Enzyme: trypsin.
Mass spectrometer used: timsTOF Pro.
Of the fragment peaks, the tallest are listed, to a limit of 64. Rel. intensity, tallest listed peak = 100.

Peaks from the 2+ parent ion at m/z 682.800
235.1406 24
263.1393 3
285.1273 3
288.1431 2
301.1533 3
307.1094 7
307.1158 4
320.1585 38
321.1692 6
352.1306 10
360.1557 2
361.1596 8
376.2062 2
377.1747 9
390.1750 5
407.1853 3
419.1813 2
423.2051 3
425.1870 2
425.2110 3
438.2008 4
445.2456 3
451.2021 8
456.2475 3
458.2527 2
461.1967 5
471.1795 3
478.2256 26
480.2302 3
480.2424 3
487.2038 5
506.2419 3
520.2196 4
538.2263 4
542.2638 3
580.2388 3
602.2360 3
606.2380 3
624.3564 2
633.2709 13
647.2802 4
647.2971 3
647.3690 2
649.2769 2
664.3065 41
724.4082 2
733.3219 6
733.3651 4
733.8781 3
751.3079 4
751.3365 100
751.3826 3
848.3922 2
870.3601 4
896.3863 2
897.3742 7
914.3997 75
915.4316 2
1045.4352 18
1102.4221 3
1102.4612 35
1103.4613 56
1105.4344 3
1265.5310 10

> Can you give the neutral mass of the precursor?
1363.585 Da, i.e. (m/z − 1.00728) × 2.

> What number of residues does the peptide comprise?
Residues: 11.

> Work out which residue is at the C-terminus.
Residue: arginine (R).

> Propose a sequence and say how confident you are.
VYGMYSWTSDR 99%

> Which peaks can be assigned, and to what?
- 235.14: a2
- 263.14: b2
- 320.16: b3
- 352.13: internal YGM
- 360.16: y3-NH3
- 377.17: y3
- 423.21: a4
- 451.20: b4
- 461.20: y4-NH3
- 478.23: y4
- 538.23: internal YSWT
- 633.27: y10^2
- 647.28: y5-NH3
- 664.31: y5
- 733.32: y6-H2O
- 751.34: y6
- 896.39: y7-H2O
- 897.37: y7-NH3
- 914.40: y7
- 1045.44: y8
- 1102.46: y9
- 1265.53: y10

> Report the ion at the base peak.
Ion: y6. m/z: 751.3365. Corresponds to the last 6 residues (SWTSDR), charge 1+.

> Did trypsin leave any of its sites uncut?
Zero.

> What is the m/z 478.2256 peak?
The peak at m/z 478.2256 is y4: the last 4 residues (TSDR), charge 1+.

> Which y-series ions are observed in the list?
y3, y4, y5, y6, y7, y8, y9 and y10.